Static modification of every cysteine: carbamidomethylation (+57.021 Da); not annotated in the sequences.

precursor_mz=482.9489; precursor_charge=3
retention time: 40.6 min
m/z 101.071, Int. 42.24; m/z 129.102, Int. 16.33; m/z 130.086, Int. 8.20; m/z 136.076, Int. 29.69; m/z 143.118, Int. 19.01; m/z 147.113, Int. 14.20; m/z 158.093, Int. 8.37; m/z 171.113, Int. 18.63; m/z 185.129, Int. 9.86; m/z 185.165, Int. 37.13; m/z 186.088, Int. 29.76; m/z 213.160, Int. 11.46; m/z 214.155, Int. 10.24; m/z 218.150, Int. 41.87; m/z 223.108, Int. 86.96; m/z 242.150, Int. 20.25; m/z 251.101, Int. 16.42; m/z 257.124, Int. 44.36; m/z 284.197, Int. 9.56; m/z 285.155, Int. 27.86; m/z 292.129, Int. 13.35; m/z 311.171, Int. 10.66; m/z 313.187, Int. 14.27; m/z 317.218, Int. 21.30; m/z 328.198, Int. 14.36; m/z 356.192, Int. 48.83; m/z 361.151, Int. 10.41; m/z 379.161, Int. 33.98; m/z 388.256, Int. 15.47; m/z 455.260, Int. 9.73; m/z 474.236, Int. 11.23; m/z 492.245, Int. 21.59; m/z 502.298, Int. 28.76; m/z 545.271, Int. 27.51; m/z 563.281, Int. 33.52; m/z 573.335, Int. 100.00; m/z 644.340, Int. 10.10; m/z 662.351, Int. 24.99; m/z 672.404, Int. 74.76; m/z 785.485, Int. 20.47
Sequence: SYQLAVIVANAVAK
Confidence in the match: 99%
Theoretical neutral mass: 1445.8242 Da
Precursor mass error: +0.5 ppm
Matched intensity: 97%
Bonds covered: 12 of 13
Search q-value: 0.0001
Protein: UPF0174 protein HP_1588 (HP_1588, O26107)
Taxon: Helicobacter pylori
Neutral mass: 1445.825 Da
Assignments: Q immonium (101.071) | y(1)-18 (129.102) | y(1)-17 (130.086) | Y immonium (136.076) | int. AV-28 (143.118) | y(1) (147.113) | int. AN-28 (158.093) | int. AV (171.113) | int. LA (185.129) | int. VI-28 (185.165) | int. AN (186.088) | int. VI (213.160) | int. QL-28 (214.155) | y(2) (218.150) | a(2) (223.108) | int. QL (242.150) | b(2) (251.101) | int. ANA (257.124) | int. LAV (284.197) | int. VAN (285.155) | int. YQ (292.129) | int. QLA (313.187) | y(3) (317.218) | int. VANA (356.192) | b(3)-18 (361.151) | b(3) (379.161) | y(4) (388.256) | b(4)-18 (474.236) | b(4) (492.245) | y(5) (502.298) | b(5)-18 (545.271) | b(5) (563.281) | y(6) (573.335) | b(6)-18 (644.340) | b(6) (662.351) | y(7) (672.404) | y(8) (785.485)

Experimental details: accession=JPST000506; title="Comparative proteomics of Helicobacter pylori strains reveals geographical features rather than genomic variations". Sample conditions: organism: Helicobacter pylori. Protease: trypsin.